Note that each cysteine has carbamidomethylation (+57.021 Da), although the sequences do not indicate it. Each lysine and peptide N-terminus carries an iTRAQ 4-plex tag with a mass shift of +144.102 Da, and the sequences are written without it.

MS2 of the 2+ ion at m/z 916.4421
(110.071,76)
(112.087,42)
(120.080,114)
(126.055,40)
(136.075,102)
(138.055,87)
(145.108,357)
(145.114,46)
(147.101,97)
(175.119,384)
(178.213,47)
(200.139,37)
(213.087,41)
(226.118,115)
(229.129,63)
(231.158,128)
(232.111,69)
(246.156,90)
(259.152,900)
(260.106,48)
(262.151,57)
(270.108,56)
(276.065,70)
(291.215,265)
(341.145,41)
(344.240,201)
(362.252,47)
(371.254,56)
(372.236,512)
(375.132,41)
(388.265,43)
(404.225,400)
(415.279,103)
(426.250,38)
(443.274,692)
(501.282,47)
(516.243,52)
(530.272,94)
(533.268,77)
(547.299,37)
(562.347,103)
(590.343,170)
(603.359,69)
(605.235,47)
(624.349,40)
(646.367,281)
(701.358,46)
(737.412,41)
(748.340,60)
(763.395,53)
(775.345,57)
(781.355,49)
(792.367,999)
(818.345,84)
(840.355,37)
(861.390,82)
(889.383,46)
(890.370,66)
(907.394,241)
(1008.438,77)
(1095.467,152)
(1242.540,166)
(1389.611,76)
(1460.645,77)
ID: NIAFFSTN[Deamidated]CVEGTAR
Probability: 99%
Next best: none close
Formula: C76[13C]3H122N21[15N]O26S | Calculated monoisotopic mass: 1830.8692 Da | Precursor mass error: +0.2 ppm | Share of listed intensity explained: 74% | Bond coverage: 12 of 14 | Protein match: Sodium/potassium-transporting ATPase subunit alpha-1 (Atp1a1, Q8VDN2) | Protein positions: 241-255 | Species: Mus musculus | Measured neutral mass: 1830.870 Da
Peaks accounted for: [(112.087, "imm R-NH3"), (120.080, "imm F"), (145.108, "cleaved tag"), (175.119, "y1"), (229.129, "y2-NH3"), (231.158, "a1"), (232.111, "internal CV-CO"), (246.156, "y2"), (259.152, "b1"), (260.106, "internal CV"), (276.065, "internal N[Deamidated]C"), (344.240, "a2"), (372.236, "b2"), (375.132, "internal N[Deamidated]CV"), (404.225, "y4"), (415.279, "a3"), (426.250, "b3-NH3"), (443.274, "b3"), (516.243, "y5-NH3"), (533.268, "y5"), (562.347, "a4"), (590.343, "b4"), (737.412, "b5"), (775.345, "y7-NH3"), (792.367, "y7"), (889.383, "y8-H2O"), (890.370, "y8-NH3"), (907.394, "y8"), (1008.438, "y9"), (1095.467, "y10"), (1242.540, "y11"), (1389.611, "y12"), (1460.645, "y13")]

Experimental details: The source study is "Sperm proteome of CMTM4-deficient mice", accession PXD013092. The sample material stems from Mus musculus. Recorded for this sample: material: sperm; itraq mix: Cmtm4 knockout and wild type. enzyme=trypsin. Spectra from Q Exactive.